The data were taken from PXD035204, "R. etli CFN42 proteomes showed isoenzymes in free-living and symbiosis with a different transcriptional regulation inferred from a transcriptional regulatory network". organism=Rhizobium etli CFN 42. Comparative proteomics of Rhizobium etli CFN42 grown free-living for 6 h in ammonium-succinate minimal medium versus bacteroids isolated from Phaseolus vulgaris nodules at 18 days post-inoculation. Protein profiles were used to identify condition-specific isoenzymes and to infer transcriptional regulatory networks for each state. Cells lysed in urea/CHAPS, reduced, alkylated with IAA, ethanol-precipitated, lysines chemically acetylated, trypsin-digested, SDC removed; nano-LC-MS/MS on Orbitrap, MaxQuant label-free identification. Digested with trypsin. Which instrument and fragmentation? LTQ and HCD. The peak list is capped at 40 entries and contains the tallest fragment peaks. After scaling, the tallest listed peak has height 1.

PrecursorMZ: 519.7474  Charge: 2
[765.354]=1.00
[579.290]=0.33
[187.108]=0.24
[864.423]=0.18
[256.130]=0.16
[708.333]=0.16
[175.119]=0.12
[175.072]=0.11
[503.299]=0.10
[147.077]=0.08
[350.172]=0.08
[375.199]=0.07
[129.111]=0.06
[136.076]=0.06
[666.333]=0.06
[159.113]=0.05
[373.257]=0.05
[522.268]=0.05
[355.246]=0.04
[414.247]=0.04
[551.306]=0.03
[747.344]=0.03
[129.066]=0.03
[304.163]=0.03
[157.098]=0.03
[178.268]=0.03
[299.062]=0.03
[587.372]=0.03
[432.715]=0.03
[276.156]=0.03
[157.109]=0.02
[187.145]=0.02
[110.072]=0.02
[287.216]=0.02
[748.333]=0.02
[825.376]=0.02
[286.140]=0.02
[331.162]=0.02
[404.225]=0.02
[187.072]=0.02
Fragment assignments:
ion	m/z
y1+	175.119
y2+	304.163
y3+	375.199
y4+	522.268
y5+	579.290
y6+	708.333
y7+	765.354
y8+	864.423
y8++	432.715
b2+	175.072
b4+	331.162
y1-H2O+	157.109
y7-H2O+	747.344
y7-NH3+	748.333
b3-H2O+	256.130
a2+	147.077
internal VG	157.098
internal SV-CO	159.113
internal GE	187.072
internal SV	187.108
internal VGE	286.140
Sequences that fit:
#1 SSVGEGFAER [99%]
Mods: none; Monoisotopic mass: 1037.4778 Da; Error: +2.4 ppm; Matched intensity: 78%; Bonds covered: 8 of 9; Protein: Hypothetical conserved protein (RHE_PE00001, Q2JZZ6)